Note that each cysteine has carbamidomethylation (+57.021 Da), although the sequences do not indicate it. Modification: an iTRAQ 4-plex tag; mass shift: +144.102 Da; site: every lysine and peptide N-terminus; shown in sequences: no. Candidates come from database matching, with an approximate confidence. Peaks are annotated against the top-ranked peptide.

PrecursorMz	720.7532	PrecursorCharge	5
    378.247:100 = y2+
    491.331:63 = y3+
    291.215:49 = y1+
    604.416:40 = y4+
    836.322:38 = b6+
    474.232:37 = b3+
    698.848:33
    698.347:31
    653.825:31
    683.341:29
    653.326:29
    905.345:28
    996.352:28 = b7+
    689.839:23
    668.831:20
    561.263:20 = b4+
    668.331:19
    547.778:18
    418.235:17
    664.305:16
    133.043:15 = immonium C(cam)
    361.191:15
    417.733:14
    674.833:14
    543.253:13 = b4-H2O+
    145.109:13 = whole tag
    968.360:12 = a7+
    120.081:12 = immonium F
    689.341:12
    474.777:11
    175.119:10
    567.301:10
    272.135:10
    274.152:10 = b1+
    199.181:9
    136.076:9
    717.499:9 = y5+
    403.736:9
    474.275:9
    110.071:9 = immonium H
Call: EAESCDCLQGFQLTHSLGGGTGSGMGTLLISK
Chance of being right: 0.90
Bond coverage: 10 of 31
Measured neutral mass: 3598.730 Da
Residues the ladder does not order: A2-E3, C5-D6, L8-T27

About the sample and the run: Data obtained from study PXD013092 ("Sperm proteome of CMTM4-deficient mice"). Sample source (organism): Mus musculus. Protease: trypsin. Acquisition instrument: Q Exactive.